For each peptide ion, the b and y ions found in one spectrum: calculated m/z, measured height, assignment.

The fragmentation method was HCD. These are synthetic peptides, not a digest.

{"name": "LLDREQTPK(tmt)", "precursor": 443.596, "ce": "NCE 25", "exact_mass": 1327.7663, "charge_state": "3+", "peak_mz": [227.175, 237.168, 287.692, 376.276, 378.206, 428.730, 473.328, 494.293, 498.303, 551.806, 574.376, 608.348, 627.346, 755.405, 856.452], "intensity": [12, 44, 3, 14, 6, 7, 100, 6, 1, 85, 5, 45, 3, 15, 12], "ann": ["b2", "y2^2", "y3^2", "y1", "b6^2", "b7^2", "y2", "y6^2", "b4", "y7^2", "y3", "y8^2", "b5", "b6", "b7"]}

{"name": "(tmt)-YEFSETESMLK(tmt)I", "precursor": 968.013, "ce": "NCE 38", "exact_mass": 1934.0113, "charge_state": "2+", "peak_mz": [393.234, 489.360, 522.276, 602.444, 669.345, 733.484, 756.377, 820.516, 885.419, 902.466, 949.559, 986.467, 1050.607, 1115.509, 1179.649, 1202.542, 1266.681, 1333.582, 1413.750, 1446.666, 1542.792], "intensity": [76, 75, 100, 40, 32, 18, 22, 52, 43, 46, 17, 19, 26, 21, 13, 49, 23, 22, 15, 16, 14], "ann": ["b1", "y2", "b2", "y3", "b3", "y4", "b4", "y5", "b5", "b11^2", "y6", "b6", "y7", "b7", "y8", "b8", "y9", "b9", "y10", "b10", "y11"]}

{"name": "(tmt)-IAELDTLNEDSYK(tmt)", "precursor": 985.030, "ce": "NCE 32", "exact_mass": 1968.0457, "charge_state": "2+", "peak_mz": [343.254, 376.276, 414.291, 539.339, 543.334, 626.371, 656.418, 741.398, 771.445, 870.441, 872.493, 1097.568, 1099.620, 1198.615, 1228.662, 1313.642, 1343.689, 1426.726], "intensity": [76, 55, 39, 18, 66, 100, 26, 17, 60, 11, 15, 6, 4, 15, 3, 4, 6, 2], "ann": ["b1", "y1", "b2", "y2", "b3", "y3", "b4", "y4", "b5", "y5", "b6", "y7", "b8", "y8", "b9", "y9", "b10", "y10"]}

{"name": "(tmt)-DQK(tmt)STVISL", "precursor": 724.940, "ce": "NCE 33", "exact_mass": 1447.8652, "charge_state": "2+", "peak_mz": [219.134, 332.218, 345.197, 459.276, 473.256, 509.800, 559.335, 615.877, 659.393, 976.624, 1018.593, 1104.683, 1117.662], "intensity": [5, 1, 11, 4, 2, 30, 90, 100, 44, 1, 2, 4, 4], "ann": ["y2", "y3", "b1", "b4^2", "b2", "b5^2", "b6^2", "b7^2", "b8^2", "y7", "b5", "y8", "b6"]}

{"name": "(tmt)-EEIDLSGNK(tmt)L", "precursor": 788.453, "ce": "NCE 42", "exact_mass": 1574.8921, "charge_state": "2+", "peak_mz": [359.213, 488.255, 489.360, 601.339, 603.403, 660.424, 716.366, 722.906, 747.456, 829.450, 860.540, 916.482, 973.504, 975.567, 1087.547, 1217.694], "intensity": [65, 93, 19, 19, 9, 20, 100, 2, 25, 16, 20, 10, 5, 12, 8, 4], "ann": ["b1", "b2", "y2", "b3", "y3", "y4", "b4", "b9^2", "y5", "b5", "y6", "b6", "b7", "y7", "b8", "y9"]}

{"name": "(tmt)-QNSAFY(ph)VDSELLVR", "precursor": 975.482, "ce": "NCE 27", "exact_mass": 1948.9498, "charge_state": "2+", "peak_mz": [175.119, 274.187, 358.229, 387.271, 472.272, 500.355, 559.304, 630.341, 716.430, 777.409, 1020.439, 1119.507, 1234.534, 1320.624, 1391.661, 1450.609, 1478.693, 1592.736], "intensity": [58, 12, 35, 10, 24, 28, 20, 18, 100, 12, 9, 9, 57, 16, 13, 12, 9, 17], "ann": ["y1", "y2", "b1", "y3", "b2", "y4", "b3", "b4", "y6", "b5", "b6", "b7", "b8", "y10", "y11", "b10", "y12", "y13"]}

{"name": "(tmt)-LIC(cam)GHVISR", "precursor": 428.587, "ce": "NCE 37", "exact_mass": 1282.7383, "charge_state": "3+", "peak_mz": [175.119, 262.151, 306.185, 343.254, 375.235, 405.728, 414.711, 456.338, 474.303, 611.362, 616.369, 668.384, 673.390, 828.414, 941.499], "intensity": [74, 23, 21, 87, 79, 20, 5, 50, 100, 9, 50, 17, 69, 19, 6], "ann": ["y1", "y2", "y5^2", "b1", "y3", "b5^2", "y7^2", "b2", "y4", "y5", "b3", "y6", "b4", "y7", "y8"]}